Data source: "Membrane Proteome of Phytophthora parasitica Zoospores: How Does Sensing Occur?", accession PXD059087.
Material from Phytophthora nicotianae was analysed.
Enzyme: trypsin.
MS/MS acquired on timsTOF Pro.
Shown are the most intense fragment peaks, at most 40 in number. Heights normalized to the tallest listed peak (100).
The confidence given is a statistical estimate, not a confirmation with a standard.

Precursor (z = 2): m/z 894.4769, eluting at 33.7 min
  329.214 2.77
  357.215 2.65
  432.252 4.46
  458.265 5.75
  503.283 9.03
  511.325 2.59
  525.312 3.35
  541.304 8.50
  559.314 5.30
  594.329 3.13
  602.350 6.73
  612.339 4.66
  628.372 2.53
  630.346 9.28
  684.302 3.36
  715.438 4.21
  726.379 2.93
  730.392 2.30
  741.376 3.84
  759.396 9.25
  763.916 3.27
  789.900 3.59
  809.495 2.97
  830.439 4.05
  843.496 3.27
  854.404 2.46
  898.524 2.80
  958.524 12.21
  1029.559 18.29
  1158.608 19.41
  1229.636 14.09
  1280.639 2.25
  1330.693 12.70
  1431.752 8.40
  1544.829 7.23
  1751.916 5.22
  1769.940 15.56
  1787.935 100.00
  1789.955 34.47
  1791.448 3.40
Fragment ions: 357.215 = b4, 432.252 = y4, 458.265 = b5, 503.283 = y5, 541.304 = b6-H2O, 559.314 = b6, 602.350 = y6, 612.339 = b7-H2O, 630.346 = b7, 715.438 = y7, 741.376 = b8-H2O, 759.396 = b8, 763.916 = y15-H2O++, 830.439 = b9, 843.496 = y8, 958.524 = y9, 1029.559 = y10, 1158.608 = y11, 1229.636 = y12, 1330.693 = y13, 1431.752 = y14, 1544.829 = y15
Peptide: SGVLTTAEADQIVAGLDK
Confidence: firm, 99%
Mods: none
Chemical formula: C76H130N20O29
Theoretical neutral mass: 1786.9313 Da
Intensity explained: 47%
Bonds covered: 12 of 17
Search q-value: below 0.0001
Residues whose order the peaks leave open: S1-V3, G15-K18